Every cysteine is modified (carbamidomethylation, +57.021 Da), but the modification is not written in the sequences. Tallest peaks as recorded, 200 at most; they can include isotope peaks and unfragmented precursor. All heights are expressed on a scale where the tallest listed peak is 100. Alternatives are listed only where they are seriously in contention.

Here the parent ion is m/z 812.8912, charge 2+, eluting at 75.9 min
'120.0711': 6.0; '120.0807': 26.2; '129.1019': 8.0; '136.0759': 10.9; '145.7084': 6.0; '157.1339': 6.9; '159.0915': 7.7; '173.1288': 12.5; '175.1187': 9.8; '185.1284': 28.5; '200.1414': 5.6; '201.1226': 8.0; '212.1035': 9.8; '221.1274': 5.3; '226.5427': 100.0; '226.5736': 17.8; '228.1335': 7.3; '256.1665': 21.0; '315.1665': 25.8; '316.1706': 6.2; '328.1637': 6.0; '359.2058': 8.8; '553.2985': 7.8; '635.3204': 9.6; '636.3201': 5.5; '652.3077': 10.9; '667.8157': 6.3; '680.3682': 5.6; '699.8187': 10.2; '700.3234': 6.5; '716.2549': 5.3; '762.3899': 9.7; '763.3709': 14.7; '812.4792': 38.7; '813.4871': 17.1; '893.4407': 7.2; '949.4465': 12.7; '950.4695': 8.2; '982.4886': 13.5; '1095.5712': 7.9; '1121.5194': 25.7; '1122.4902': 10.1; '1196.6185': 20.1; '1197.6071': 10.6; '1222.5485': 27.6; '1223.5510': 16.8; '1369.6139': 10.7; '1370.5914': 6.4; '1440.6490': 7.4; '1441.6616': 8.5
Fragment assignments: y1 +R = 175.1187, y3 +SP = 359.2058, y5 +FE = 635.3204, y6 +Q = 763.3709, y7 +W = 949.4465, y9 +GD = 1121.5194, y10 +T = 1222.5485, y11 +F = 1369.6139, y12 +A = 1440.6490, b2 +IA = 185.1284, b3 +A = 256.1665, a2 = 157.1339, imm. F = 120.0807, imm. W = 159.0915, y5 13C = 636.3201, y10 13C = 1223.5510, y12 13C = 1441.6616
Leading candidate: IAAFTGDWQFESPR
How sure: very strong, 99%
Elemental formula: C75H105N19O22; Calculated monoisotopic mass: 1623.7682 Da; Mass error: -0.2 ppm; Share of listed intensity explained: 36%; Observed mass: 1623.768 Da
Likely co-fragmented peptide: SINITINSFGTELSK (2+), giving b2 = 201.1226, b3 = 315.1665, y9 = 982.4886, y10 = 1095.5712, y11 = 1196.6185

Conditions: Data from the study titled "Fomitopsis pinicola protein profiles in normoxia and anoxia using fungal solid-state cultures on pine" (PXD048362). Biological source: Fomitopsis pinicola. Enzyme used for proteolysis: trypsin. Measurements were performed with Orbitrap Exploris 480 as the instrument.